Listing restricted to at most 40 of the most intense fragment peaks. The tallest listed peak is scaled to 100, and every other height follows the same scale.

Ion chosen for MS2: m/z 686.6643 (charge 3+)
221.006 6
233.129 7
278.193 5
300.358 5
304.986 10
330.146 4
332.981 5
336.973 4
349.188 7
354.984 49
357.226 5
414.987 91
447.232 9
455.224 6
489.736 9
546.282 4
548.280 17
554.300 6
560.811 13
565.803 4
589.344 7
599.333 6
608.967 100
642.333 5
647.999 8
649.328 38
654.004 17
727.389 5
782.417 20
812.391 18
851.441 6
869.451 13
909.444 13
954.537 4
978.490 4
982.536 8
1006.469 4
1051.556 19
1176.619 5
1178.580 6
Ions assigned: 357.226 is b3, 447.232 is y4, 455.224 is y8++, 489.736 is y9-H3PO4++, 546.282 is y10-H3PO4++, 548.280 is y5, 649.328 is y6, 654.004 is p-H3PO4+++, 782.417 is b7, 812.391 is y7, 851.441 is b8-H2O, 869.451 is b8, 909.444 is y8, 954.537 is a9, 982.536 is b9, 1051.556 is b10-H3PO4, 1178.580 is y11-H3PO4
Match: LSRPEAQSLS[+79.9663]PYTTSANR
Confidence: 0.99
Other contenders: n/a
Theoretical neutral mass: 2056.9579 Da; Error: +6.4 ppm; Explained intensity: 38%; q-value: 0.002; Organism: Homo sapiens; Observed mass: 2056.971 Da; Order not fixed by the main ion series: L1-R3, P4-Q7, S15-R18

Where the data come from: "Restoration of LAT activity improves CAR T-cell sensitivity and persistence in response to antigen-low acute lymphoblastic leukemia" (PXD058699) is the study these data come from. This one is from Homo sapiens. Sample details: strain: Jurkat (CD22BBz CAR clone) co-incubated with NALM6; material: cells; time: 15 min co-incubation; extract: phosphopeptides (TiO2 and Fe-NTA enrichment); fraction: high pH fraction 11. The proteins were cleaved with trypsin. MS instrument: Q Exactive HF-X | fragmentation: HCD.